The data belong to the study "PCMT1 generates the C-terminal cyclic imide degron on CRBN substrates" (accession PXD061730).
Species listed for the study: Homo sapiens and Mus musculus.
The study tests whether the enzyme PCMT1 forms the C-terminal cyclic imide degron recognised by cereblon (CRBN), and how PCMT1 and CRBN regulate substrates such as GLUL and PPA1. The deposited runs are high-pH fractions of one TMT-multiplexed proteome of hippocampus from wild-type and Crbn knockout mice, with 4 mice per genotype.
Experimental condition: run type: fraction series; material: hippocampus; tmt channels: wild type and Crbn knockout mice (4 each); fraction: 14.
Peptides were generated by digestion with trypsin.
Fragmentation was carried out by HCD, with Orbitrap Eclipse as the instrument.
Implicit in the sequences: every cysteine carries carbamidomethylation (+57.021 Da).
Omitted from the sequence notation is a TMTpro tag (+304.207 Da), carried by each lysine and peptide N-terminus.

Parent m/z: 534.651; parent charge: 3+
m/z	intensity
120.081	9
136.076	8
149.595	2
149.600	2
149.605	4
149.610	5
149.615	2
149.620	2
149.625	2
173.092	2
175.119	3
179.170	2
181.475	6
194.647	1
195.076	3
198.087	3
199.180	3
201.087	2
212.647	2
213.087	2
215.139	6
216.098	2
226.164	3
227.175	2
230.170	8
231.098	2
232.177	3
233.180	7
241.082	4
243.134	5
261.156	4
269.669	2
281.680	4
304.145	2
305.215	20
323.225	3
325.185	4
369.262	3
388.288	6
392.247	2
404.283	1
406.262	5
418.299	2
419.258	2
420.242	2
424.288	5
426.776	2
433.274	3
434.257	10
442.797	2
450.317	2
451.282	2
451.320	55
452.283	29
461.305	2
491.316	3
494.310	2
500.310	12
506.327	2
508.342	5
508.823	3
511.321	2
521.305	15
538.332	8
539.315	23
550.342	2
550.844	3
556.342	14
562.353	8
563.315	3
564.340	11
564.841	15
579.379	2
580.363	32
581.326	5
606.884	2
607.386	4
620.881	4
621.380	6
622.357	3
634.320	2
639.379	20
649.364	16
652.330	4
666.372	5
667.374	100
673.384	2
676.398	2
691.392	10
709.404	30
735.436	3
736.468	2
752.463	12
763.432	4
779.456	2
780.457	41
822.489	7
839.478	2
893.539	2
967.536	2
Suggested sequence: FSQLLEEK [0.99]
Theoretical neutral mass: 1600.9322 Da; Neutral mass: 1600.931 Da
Ion assignments: b3 (667.374); y1 (451.320); b4 (780.457); y2 (580.363); y3 (709.404); b1 (452.283); b2 (539.315); a3 (639.379); intact tag (305.215); b3-H2O (649.364); b2-H2O (521.305); a4 (752.463); y3-H2O (691.392); F immonium (120.081); y2-H2O (562.353); y4 (822.489); internal-LE-CO (215.139); a1 (424.288); internal-LE (243.134); b4-NH3 (763.432); y2-H2O(2+) (281.680); internal-SQ-H2O (198.087); internal-LL-CO (199.180); y1(2+) (226.164); b5 (893.539); a2 (511.321); internal-SQ (216.098); internal-LL (227.175)